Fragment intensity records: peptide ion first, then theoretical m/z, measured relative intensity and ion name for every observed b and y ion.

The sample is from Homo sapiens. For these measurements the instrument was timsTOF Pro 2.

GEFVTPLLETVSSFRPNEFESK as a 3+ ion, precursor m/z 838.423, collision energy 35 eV
234.145	17	y2
334.140	47	b3
433.208	27	b4
510.256	12	y4
534.256	27	b5
620.801	8	y10^2+
664.318	16	y11^2+
713.852	10	y12^2+
828.897	22	y14^2+
832.438	5	b15^2+
850.394	8	y7
857.477	7	b8
885.439	16	y15^2+
941.981	10	y16^2+
990.507	100	y17^2+
1041.031	50	y18^2+
1090.565	9	y19^2+
1164.099	16	y20^2+
1240.596	4	y10
1327.628	13	y11

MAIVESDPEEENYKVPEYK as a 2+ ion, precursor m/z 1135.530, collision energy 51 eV
316.169	72	b3
415.237	80	b4
439.219	54	y3
536.271	100	y4
746.339	41	b7
843.392	72	b8
1101.477	45	b10

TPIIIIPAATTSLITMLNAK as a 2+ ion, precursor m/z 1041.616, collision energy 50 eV
312.192	21	b3
425.276	46	b4
445.277	10	y4
538.360	100	b5
576.317	9	y5
651.444	81	b6
677.365	3	y6
748.497	7	b7
790.449	6	y7
819.534	10	b8
890.571	18	b9
903.533	13	y8
990.565	9	y9
991.619	4	b10
1091.613	7	y10
1092.666	4	b11
1179.698	8	b12
1192.661	10	y11
1263.698	2	y12
1334.735	9	y13
1431.788	16	y14
1544.872	5	y15
1657.956	11	y16

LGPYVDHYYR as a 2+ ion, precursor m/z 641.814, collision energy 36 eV
338.182	39	y2
431.229	45	b4
638.305	100	y4
753.331	47	y5
782.383	30	b7
852.400	39	y6
1015.463	43	y7
1108.510	29	b9
1112.516	29	y8
1169.537	40	y9

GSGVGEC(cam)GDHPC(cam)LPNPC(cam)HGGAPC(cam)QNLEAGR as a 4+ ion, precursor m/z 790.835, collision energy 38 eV
202.082	70	b3
273.156	73	y5^2+
301.151	69	b4
394.206	100	y7^2+
432.220	40	y4
522.748	6	y9^2+
545.304	7	y5
787.406	40	y7
812.359	51	y15^2+
917.907	84	y17^2+
974.449	48	y18^2+
1044.489	74	y9
1102.991	51	y20^2+
1229.569	29	y12
1366.628	42	y13